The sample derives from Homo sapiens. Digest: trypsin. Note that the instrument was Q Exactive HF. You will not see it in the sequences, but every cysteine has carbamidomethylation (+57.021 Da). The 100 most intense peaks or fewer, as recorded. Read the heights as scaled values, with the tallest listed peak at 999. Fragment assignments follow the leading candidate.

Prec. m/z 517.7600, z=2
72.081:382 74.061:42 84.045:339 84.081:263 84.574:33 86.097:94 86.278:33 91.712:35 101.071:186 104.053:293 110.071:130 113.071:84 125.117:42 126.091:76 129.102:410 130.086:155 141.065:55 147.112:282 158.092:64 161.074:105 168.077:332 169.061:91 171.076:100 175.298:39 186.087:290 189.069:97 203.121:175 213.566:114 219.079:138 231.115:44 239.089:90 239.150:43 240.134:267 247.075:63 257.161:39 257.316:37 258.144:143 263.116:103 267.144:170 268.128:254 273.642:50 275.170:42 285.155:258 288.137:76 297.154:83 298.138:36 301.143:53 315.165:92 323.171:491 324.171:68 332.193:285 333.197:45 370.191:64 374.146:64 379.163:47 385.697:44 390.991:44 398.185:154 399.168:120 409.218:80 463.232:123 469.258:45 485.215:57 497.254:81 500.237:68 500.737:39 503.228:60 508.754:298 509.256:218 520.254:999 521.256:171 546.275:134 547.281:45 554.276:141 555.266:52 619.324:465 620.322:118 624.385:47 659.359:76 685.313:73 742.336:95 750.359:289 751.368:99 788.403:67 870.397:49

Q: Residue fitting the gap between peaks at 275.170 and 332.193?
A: The gap equals 57.023 and corresponds to glycine (G), which has a residue mass of 57.021.

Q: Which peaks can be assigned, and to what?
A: 147.112 -> y1; 275.170 -> y2; 332.193 -> y3; 463.232 -> y4; 520.254 -> y5; 619.324 -> y6; 750.359 -> y7; 186.087 -> b2; 285.155 -> b3; 129.102 -> y1-H2O; 130.086 -> y1-NH3; 258.144 -> y2-NH3; 315.165 -> y3-NH3; 503.228 -> y5-NH3; 168.077 -> b2-H2O; 169.061 -> b2-NH3; 267.144 -> b3-H2O; 268.128 -> b3-NH3; 398.185 -> b4-H2O; 399.168 -> b4-NH3; 497.254 -> b5-H2O; 554.276 -> b6-H2O; 685.313 -> b7-H2O; 742.336 -> b8-H2O; 870.397 -> b9-H2O; 101.071 -> a1; 158.092 -> a2; 257.161 -> a3; 508.754 -> parent-H2O^2; 161.074 -> internal GM-CO; 189.069 -> internal GM; 203.121 -> internal VM-CO; 231.115 -> internal VM; 288.137 -> internal GVM; 374.146 -> internal GMGQ; 72.081 -> imm V; 84.045 -> imm Q-NH3; 84.081 -> imm K-NH3; 104.053 -> imm M; 333.197 -> y3 13C; 509.256 -> parent-H2O^2 13C; 521.256 -> y5 13C; 620.322 -> y6 13C; 751.368 -> y7 13C

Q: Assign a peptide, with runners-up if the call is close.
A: QGVMVGMGQK (confident)

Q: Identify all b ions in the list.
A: b2 and b3.

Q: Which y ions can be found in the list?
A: y1, y2, y3, y4, y5, y6 and y7.